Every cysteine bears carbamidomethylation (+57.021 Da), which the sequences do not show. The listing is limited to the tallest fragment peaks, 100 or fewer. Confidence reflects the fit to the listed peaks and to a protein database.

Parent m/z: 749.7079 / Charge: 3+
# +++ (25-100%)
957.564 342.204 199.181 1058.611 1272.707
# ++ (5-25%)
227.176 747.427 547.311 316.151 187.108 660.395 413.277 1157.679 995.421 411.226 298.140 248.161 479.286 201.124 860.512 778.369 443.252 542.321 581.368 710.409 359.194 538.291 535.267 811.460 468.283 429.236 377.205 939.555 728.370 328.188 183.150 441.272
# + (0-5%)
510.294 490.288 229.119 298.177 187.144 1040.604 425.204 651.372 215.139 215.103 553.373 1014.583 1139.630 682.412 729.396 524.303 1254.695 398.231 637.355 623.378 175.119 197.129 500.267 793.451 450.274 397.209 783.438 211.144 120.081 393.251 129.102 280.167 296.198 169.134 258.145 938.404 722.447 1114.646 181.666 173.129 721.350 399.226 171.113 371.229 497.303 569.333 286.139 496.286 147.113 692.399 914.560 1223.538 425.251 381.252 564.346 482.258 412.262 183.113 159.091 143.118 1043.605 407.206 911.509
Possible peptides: {"LGLQPGMTLLDIGCGWGATMR": "90%"}
Molecular formula: C97H159N27O28S3
Protein: Cyclopropane mycolic acid synthase MmaA2 (mmaA2, Q79FX6)
Organism: Mycobacterium tuberculosis
Peak assignments: y1 175.119, y3 407.206, y5 535.267, y6 721.350, y7 778.369, y8 938.404, y9 995.421, y11 1223.538, b2 171.113, b4 412.262, b9 911.509, b11 1139.630, a2 143.118, immonium W 159.091

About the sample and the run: organism=Mycobacterium tuberculosis H37Rv. Cleaved with trypsin. Spectrometer: Orbitrap Eclipse.